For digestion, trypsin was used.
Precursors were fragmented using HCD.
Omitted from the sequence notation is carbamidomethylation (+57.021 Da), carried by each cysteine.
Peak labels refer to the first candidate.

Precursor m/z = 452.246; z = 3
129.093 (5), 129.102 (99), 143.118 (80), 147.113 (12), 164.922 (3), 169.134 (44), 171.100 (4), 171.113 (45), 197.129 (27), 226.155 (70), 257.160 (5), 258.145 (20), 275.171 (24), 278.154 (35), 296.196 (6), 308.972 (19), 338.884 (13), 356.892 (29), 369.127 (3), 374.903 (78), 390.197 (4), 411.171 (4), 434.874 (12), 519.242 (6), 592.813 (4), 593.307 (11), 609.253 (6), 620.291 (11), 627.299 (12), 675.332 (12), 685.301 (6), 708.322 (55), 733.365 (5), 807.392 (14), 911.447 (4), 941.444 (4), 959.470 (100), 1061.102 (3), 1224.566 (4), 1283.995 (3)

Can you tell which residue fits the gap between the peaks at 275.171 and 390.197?
gap=115.026; residue=aspartate (D); residue mass=115.027

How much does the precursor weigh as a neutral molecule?
1353.716 Da. Working: subtract the proton mass 1.00728 from the m/z, then multiply by 3.

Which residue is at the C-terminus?
The residue is lysine (K).

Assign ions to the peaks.
147.113  y1
275.171  y2
390.197  y3
519.242  y4
620.291  y5
733.365  y6
959.470  y8
592.813  y10²⁺
171.113  b2
129.102  y1-H2O
257.160  y2-H2O
258.145  y2-NH3
143.118  a2
685.301  int PELTED

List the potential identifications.
1. VAPKPELTEDQK (confident)

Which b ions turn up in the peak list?
b2.

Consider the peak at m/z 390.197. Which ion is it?
Identity of m/z 390.197: y3 - the last 3 residues (DQK), charge 1+.

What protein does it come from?
Centrin-1 (CETN1, Q12798), residues 19 to 30.